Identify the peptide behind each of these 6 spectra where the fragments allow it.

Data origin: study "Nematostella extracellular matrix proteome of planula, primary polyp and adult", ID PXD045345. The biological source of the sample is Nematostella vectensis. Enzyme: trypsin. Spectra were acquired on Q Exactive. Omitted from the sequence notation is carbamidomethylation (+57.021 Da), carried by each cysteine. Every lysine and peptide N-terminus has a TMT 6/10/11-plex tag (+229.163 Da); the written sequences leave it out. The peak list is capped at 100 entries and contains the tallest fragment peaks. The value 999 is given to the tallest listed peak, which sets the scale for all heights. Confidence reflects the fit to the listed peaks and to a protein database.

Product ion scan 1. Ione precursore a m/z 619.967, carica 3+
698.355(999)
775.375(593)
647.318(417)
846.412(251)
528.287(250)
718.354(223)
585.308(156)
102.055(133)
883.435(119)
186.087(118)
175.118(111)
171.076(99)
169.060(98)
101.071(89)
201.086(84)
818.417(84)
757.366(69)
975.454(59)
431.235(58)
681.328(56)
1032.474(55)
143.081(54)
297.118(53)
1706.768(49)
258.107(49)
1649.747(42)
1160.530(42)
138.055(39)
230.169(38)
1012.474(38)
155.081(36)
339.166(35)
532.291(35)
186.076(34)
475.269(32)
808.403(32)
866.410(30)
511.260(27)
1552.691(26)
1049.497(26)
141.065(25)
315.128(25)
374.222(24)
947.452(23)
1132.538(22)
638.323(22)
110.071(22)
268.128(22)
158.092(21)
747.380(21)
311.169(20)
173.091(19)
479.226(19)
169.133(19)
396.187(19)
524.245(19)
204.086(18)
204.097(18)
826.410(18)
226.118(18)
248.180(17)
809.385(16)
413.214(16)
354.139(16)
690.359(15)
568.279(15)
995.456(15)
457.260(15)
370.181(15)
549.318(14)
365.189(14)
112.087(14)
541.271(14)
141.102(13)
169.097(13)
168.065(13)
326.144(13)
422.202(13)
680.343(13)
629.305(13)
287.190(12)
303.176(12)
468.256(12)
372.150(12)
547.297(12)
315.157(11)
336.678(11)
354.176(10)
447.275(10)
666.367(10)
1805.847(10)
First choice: GSTGDAGAEGQP(ox)GPAGQR (75%)
Fragment annotation: 101.071 is Q immonium, 102.055 is E immonium, 112.087 is R-NH3 immonium, 141.102 is int PA-CO, 143.081 is int P(ox)G-CO, 155.081 is int GP, 158.092 is y1-NH3+, 169.097 is int PA, 171.076 is int P(ox)G, 173.091 is int AE-CO, 175.118 is y1+, 186.087 is int GQ, 201.086 is int AE, 226.118 is int GPA, 230.169 is intact tag, 258.107 is int GAE, 268.128 is int P(ox)GP, 287.190 is b1+, 297.118 is int EGQ-H2O, 303.176 is y2+, 315.128 is int EGQ, 339.166 is int P(ox)GPA, 354.176 is int PAGQ, 374.222 is b2+, 396.187 is int QP(ox)GP, 431.235 is y4+, 447.275 is a3+, 457.260 is b3-H2O+, 475.269 is b3+, 511.260 is y5-NH3+, 524.245 is int P(ox)GPAGQ, 528.287 is y5+, 532.291 is b4+, 568.279 is y6-NH3+, 585.308 is y6+, 629.305 is b5-H2O+, 647.318 is b5+, 681.328 is y7-NH3+, 690.359 is a6+, 698.355 is y7+, 718.354 is b6+, 747.380 is a7+, 757.366 is b7-H2O+, 775.375 is b7+, 809.385 is y8-NH3+, 818.417 is a8+, 826.410 is y8+, 846.412 is b8+, 866.410 is y9-NH3+, 883.435 is y9+, 975.454 is b9+, 995.456 is y10-NH3+, 1012.474 is y10+, 1032.474 is b10+, 1132.538 is a11+, 1160.530 is b11+

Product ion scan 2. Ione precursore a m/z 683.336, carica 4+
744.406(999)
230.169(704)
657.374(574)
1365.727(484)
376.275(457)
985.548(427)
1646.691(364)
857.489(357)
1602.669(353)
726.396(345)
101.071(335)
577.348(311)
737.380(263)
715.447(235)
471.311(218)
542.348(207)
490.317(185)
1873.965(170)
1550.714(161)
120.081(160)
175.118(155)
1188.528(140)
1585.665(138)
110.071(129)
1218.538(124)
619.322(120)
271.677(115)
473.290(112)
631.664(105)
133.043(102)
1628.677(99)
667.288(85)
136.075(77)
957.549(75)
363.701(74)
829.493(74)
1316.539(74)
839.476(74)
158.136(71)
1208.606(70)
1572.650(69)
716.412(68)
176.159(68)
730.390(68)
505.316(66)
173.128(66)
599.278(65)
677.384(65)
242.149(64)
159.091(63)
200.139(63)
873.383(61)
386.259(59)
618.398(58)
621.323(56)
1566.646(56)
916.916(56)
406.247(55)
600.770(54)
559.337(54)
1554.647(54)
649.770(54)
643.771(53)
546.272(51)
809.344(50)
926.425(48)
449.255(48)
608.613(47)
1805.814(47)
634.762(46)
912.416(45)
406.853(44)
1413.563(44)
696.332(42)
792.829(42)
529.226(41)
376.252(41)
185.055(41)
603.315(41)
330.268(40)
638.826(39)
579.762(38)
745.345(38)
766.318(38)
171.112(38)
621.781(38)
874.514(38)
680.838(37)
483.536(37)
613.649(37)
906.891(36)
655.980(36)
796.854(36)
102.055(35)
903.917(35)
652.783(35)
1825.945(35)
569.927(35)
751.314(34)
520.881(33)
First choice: QLADSLQVPTDDWSAVCSNK with a potassium ion in place of a proton (+37.956 Da); the site is not settled (90%)
Fragment annotation: 101.071 is Q immonium, 133.043 is C(cam) immonium, 159.091 is W immonium, 171.112 is int AV, 230.169 is intact tag, 242.149 is int LQ, 376.275 is y1+, 471.311 is b2+, 473.290 is y2-NH3+, 490.317 is y2+, 542.348 is b3+, 559.337 is y3-H2O+, 577.348 is y3+, 657.374 is b4+, 667.288 is y9++, 716.412 is a5+, 726.396 is b5-H2O+, 737.380 is y4+, 744.406 is b5+, 766.318 is y11-H2O++, 829.493 is a6+, 839.476 is b6-H2O+, 857.489 is b6+, 873.383 is y13++, 957.549 is a7+, 985.548 is b7+, 1316.539 is y9-NH3+, 1550.714 is b12+, 1628.677 is y12-H2O+, 1646.691 is y12+, 1805.814 is b14-H2O+

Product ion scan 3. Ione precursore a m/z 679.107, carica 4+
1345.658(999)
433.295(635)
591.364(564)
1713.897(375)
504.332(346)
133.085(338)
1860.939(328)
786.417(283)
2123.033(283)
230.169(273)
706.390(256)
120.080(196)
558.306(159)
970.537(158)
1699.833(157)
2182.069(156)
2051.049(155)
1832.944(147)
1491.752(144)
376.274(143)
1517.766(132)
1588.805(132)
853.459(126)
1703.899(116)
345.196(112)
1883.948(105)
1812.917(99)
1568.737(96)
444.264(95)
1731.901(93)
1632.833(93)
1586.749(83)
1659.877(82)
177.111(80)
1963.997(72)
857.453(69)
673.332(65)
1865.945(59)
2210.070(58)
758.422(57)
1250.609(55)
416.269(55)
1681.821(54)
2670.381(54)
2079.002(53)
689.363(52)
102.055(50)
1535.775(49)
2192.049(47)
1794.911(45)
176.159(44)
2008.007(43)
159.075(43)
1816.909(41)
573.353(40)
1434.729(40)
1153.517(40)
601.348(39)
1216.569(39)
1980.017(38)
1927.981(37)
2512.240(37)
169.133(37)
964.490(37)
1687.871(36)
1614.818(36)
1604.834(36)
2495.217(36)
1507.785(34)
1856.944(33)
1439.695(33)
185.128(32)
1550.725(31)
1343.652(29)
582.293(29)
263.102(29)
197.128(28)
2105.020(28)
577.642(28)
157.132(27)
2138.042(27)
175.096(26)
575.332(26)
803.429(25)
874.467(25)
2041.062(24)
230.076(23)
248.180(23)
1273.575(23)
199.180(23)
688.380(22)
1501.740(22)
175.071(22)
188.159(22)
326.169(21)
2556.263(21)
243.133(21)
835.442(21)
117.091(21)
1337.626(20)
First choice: DVNDIALIELATPVEFDSAGK with a calcium ion in place of two protons (+37.947 Da) (unlocalised) (90%)
Fragment annotation: 102.055 is E immonium, 120.080 is F immonium, 157.132 is int IA-CO, 159.075 is int SA, 169.133 is int PV-CO, 185.128 is int IA, 197.128 is int PV, 230.076 is int ND, 230.169 is intact tag, 263.102 is int FD, 326.169 is int PVE, 345.196 is b1+, 376.274 is y1+, 416.269 is a2+, 433.295 is y2+, 444.264 is b2+, 504.332 is y3+, 558.306 is b3+, 573.353 is y4-H2O+, 591.364 is y4+, 673.332 is b4+, 688.380 is y5-H2O+, 689.363 is y5-NH3+, 706.390 is y5+, 758.422 is a5+, 786.417 is b5+, 835.442 is y6-H2O+, 853.459 is y6+, 857.453 is b6+, 964.490 is y16++, 970.537 is b7+, 1250.609 is b9+, 1434.729 is b11+, 1507.785 is a12+, 1517.766 is b12-H2O+, 1535.775 is b12+, 1604.834 is a13+, 1614.818 is b13-H2O+, 1632.833 is b13+, 1703.899 is a14+, 1713.897 is b14-H2O+, 1731.901 is b14+, 1832.944 is a15+, 1856.944 is y15+, 1860.939 is b15+, 1927.981 is y16+, 1980.017 is a16+, 2008.007 is b16+, 2041.062 is y17+, 2105.020 is b17-H2O+, 2123.033 is b17+, 2182.069 is a18+, 2192.049 is b18-H2O+, 2210.070 is b18+

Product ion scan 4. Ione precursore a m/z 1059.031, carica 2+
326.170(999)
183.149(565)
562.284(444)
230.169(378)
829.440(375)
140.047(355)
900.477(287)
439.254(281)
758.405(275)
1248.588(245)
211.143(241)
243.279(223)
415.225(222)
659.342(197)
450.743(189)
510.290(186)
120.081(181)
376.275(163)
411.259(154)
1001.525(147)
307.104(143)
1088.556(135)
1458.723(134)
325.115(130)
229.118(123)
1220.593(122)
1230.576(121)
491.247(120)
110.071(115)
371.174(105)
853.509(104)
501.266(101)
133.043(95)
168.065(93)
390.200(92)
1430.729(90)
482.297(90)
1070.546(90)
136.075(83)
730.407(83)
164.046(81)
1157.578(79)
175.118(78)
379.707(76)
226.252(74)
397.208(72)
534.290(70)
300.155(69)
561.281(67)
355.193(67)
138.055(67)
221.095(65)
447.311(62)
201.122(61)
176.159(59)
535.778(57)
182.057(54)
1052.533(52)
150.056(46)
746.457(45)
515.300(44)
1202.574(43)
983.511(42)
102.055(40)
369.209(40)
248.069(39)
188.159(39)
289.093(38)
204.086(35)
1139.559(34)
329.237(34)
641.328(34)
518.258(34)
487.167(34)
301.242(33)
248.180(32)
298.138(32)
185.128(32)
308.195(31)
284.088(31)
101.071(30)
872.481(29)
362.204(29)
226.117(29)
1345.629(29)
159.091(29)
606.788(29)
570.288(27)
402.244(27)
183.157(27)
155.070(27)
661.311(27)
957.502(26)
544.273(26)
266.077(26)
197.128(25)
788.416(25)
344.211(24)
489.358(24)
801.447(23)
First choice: CTAPVAATSCPIPIDLAM (98%)
Fragment annotation: 133.043 is C(cam) immonium, 150.056 is y1+, 221.095 is y2+, 230.169 is intact tag, 300.155 is int DLA, 308.195 is int PIP, 326.170 is int PID, 362.204 is a1+, 369.209 is int TAPV, 371.174 is int CPI, 390.200 is b1+, 439.254 is int IPID, 491.247 is b2+, 510.290 is int PIDLA, 534.290 is a3+, 544.273 is b3-H2O+, 562.284 is b3+, 641.328 is b4-H2O+, 659.342 is b4+, 730.407 is a5+, 758.405 is b5+, 801.447 is a6+, 829.440 is b6+, 872.481 is a7+, 900.477 is b7+, 983.511 is b8-H2O+, 1001.525 is b8+, 1070.546 is b9-H2O+, 1088.556 is b9+, 1220.593 is a10+, 1230.576 is b10-H2O+, 1248.588 is b10+, 1345.629 is b11+, 1430.729 is a12+, 1458.723 is b12+

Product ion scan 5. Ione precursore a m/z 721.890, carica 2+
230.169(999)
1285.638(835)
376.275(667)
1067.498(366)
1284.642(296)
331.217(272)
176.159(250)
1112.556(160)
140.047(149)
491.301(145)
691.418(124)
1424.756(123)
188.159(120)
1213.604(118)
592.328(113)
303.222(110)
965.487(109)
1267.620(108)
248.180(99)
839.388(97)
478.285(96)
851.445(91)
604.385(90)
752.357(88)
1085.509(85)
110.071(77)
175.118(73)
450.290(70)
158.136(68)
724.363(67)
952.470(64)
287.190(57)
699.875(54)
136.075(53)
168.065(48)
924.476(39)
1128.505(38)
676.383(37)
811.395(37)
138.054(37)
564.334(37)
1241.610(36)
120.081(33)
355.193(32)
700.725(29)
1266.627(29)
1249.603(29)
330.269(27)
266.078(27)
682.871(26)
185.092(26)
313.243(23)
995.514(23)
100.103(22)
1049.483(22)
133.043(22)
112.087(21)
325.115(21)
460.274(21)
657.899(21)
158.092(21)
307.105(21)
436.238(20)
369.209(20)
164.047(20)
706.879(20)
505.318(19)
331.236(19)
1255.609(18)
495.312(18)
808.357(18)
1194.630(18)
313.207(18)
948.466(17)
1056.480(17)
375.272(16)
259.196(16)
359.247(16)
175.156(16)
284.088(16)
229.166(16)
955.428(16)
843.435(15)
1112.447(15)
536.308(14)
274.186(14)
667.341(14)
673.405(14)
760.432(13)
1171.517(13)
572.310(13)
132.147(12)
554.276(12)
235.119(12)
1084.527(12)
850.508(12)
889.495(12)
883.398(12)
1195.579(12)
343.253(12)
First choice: TFNCSLDK (99%)
Fragment annotation: 120.081 is F immonium, 133.043 is C(cam) immonium, 230.169 is intact tag, 303.222 is a1+, 331.217 is b1+, 359.247 is y1-NH3+, 376.275 is y1+, 450.290 is a2+, 460.274 is b2-H2O+, 478.285 is b2+, 491.301 is y2+, 564.334 is a3+, 592.328 is b3+, 604.385 is y3+, 673.405 is y4-H2O+, 691.418 is y4+, 724.363 is a4+, 752.357 is b4+, 811.395 is a5+, 839.388 is b5+, 851.445 is y5+, 924.476 is a6+, 948.466 is y6-NH3+, 952.470 is b6+, 965.487 is y6+, 1049.483 is b7-H2O+, 1067.498 is b7+, 1112.556 is y7+

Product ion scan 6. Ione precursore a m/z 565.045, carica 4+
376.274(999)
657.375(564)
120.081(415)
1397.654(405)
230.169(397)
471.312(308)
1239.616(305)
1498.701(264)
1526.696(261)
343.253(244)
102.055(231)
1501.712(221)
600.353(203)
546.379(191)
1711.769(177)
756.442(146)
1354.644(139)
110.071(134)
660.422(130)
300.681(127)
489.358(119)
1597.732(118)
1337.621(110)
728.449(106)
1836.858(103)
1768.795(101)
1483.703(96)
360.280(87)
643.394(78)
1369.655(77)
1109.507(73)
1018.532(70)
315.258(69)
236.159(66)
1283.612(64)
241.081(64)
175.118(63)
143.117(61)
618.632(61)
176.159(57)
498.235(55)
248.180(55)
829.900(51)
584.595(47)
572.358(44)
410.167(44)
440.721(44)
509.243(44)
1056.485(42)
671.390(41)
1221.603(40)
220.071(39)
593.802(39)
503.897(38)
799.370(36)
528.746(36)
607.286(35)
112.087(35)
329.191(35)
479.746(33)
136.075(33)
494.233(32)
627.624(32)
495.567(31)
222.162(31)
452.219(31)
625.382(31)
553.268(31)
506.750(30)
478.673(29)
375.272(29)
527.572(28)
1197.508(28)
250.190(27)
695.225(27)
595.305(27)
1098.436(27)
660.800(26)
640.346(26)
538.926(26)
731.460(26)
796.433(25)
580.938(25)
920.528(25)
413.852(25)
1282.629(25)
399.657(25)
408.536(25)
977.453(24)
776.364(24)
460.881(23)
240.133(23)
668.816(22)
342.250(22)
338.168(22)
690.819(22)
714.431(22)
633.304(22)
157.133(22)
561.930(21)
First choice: IQEGVFDINNEANGIK with a calcium ion in place of two protons (+37.947 Da) (unlocalised) (90%)
Fragment annotation: 102.055 is E immonium, 120.081 is F immonium, 230.169 is intact tag, 315.258 is a1+, 343.253 is b1+, 376.274 is y1+, 471.312 is b2+, 489.358 is y2+, 546.379 is y3+, 572.358 is a3+, 600.353 is b3+, 640.346 is b4-NH3+, 643.394 is y4-NH3+, 657.375 is b4+, 660.422 is y4+, 668.816 is y10-H2O++, 714.431 is y5-NH3+, 728.449 is a5+, 731.460 is y5+, 756.442 is b5+, 1056.485 is b7+, 1283.612 is b9+, 1337.621 is y10-NH3+, 1354.644 is y10+, 1369.655 is a10+, 1397.654 is b10+, 1483.703 is y11-H2O+, 1498.701 is a11+, 1501.712 is y11+, 1526.696 is b11+, 1597.732 is b12+, 1711.769 is b13+, 1768.795 is b14+